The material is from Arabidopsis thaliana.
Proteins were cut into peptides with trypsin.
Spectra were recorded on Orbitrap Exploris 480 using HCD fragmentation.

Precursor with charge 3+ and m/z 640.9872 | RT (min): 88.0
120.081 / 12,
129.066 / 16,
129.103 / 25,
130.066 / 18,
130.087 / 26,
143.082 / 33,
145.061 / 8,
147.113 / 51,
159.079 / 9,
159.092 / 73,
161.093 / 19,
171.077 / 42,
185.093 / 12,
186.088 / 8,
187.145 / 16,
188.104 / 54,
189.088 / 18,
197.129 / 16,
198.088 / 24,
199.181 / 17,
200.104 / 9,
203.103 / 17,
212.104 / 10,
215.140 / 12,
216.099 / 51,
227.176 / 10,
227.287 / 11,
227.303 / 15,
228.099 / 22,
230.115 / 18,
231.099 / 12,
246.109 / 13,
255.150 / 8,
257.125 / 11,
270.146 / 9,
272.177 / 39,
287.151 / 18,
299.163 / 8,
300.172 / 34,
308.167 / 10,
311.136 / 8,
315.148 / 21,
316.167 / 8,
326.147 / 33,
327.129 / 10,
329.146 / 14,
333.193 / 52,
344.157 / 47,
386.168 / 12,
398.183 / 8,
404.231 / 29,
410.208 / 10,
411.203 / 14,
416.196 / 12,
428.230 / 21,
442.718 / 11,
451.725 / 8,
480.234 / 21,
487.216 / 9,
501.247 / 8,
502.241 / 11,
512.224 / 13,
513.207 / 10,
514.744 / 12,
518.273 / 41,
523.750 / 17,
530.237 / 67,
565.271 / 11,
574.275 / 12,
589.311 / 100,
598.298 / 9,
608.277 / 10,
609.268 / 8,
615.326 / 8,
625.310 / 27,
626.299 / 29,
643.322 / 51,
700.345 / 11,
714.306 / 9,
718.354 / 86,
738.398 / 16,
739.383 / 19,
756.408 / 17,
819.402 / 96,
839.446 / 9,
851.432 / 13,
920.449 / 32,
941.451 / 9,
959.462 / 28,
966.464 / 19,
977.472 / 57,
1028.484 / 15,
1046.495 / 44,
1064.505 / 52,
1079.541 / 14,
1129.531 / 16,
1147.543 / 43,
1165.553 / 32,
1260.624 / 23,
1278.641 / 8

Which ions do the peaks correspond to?
589.311 y5; 819.402 y7; 718.354 y6; 159.092 Imm-W; 530.237 b4; 977.472 y9; 188.104 a2; 333.193 y2; 1064.505 y10; 147.113 y1; 643.322 b5; 216.099 b2; 344.157 b3; 1046.495 y10-H2O; 1147.543 y11-H2O; 171.077 int TS-H2O; 518.273 y4; 272.177 int WL-CO; 300.172 int WL; 326.147 b3-H2O; 920.449 y8; 1165.553 y11; 626.299 b5-NH3; 404.231 y3; 959.462 y9-H2O; 625.310 b5-H2O; 130.087 y1-NH3; 129.103 y1-H2O; 198.088 b2-H2O; 1260.624 y12-H2O; 228.099 int TSG-H2O; 480.234 y9-H2O++; 315.148 int QW; 428.230 int QWL; 161.093 int TS-CO; 739.383 b6-NH3; 287.151 int QW-CO; 230.115 int TQ; 189.088 int TS; 203.103 int TT; 199.181 int LL-CO; 756.408 b6; 523.750 y10-H2O++; 738.398 b6-H2O; 187.145 int LT-CO; 197.129 int LT-H2O; 246.109 int TSG; 512.224 b4-H2O; 574.275 y11-H2O++; 231.099 int TE; 386.168 int EANA; 215.140 int LT; 416.196 int TQW; 185.093 int TT-H2O; 700.345 y6-H2O; 502.241 a4; 257.125 int ANA; 410.208 y7++; 327.129 b3-NH3; 513.207 b4-NH3; 227.176 int LL; 212.104 int TQ-H2O; 839.446 b7-H2O; 159.079 int GT; 186.088 int AN; 501.247 y4-NH3; 398.183 int TQW-H2O; 1278.641 y12; 316.167 a3; 145.061 int SG; 451.725 y8-H2O++; 615.326 a5

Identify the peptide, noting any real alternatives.
NTQWLLTSGTTEANAWK
Estimated probability: 0.99

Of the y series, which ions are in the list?
y1, y2, y3, y4, y5, y6, y7, y8, y9, y10, y11 and y12.